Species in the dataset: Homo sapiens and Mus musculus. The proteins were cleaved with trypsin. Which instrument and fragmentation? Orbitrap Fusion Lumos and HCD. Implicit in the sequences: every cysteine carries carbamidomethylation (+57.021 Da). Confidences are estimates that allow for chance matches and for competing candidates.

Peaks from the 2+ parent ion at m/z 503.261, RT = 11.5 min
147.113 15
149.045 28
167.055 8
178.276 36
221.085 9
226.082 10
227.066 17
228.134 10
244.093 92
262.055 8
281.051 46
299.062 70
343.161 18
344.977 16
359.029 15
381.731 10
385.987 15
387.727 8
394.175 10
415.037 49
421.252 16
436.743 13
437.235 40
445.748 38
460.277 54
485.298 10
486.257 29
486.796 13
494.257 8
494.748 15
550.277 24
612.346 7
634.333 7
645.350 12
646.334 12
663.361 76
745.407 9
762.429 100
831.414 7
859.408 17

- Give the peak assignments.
  147.11 (y1) | 226.08 (b2-H2O) | 227.07 (b2-NH3) | 228.13 (int. QV) | 244.09 (b2) | 343.16 (b3) | 394.18 (y3) | 436.74 (y7-H2O 2+) | 437.24 (y7-NH3 2+) | 445.75 (y7 2+) | 494.26 (parent-H2O 2+) | 494.75 (parent-NH3 2+) | 550.28 (y4) | 612.35 (b5) | 645.35 (y5-H2O) | 646.33 (y5-NH3) | 663.36 (y5) | 745.41 (y6-NH3) | 762.43 (y6) | 831.41 (a7) | 859.41 (b7)

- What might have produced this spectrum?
  DQVLRCSK (prob. 99%)

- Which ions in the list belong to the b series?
  b2, b3, b5 and b7.